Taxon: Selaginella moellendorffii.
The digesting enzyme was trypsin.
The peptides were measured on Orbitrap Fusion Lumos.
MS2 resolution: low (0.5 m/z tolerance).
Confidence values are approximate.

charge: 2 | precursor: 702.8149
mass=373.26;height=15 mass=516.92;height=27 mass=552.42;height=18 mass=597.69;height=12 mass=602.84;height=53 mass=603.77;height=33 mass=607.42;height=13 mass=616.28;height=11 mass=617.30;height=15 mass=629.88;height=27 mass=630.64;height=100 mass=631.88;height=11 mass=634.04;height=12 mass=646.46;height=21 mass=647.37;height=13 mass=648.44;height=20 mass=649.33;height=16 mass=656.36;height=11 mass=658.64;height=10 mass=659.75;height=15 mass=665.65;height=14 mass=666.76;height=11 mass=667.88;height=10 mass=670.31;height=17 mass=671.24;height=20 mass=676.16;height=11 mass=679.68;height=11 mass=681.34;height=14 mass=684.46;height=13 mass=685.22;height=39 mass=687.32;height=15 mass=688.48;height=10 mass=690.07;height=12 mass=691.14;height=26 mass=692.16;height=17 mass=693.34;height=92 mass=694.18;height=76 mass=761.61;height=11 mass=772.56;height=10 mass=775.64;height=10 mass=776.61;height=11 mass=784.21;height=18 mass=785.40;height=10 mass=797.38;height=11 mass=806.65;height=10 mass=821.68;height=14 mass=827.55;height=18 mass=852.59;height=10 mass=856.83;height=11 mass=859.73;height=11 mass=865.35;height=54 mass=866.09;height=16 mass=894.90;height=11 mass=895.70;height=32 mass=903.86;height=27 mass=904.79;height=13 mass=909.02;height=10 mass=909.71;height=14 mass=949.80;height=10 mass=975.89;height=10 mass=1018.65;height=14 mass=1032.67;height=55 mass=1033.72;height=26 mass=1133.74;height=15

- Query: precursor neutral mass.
  First m/z − 1.00728, then × 2: 1403.615 Da.

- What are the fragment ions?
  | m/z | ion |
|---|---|
| 1032.67 | y9 |
| 516.92 | y9++ |
| 552.42 | y10++ +A |
| 646.46 | y12++ +GM |
| 373.26 | b4 |
| 656.36 | b7 +PEG |
| 693.34 | prec-H2O++ |
| 1033.72 | y9 iso1 |

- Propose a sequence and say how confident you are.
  {"[Acetyl]-AGMAPEGSQFDPR": "98%"}

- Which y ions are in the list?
  y9, y10 and y12.

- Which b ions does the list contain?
  b4 and b7.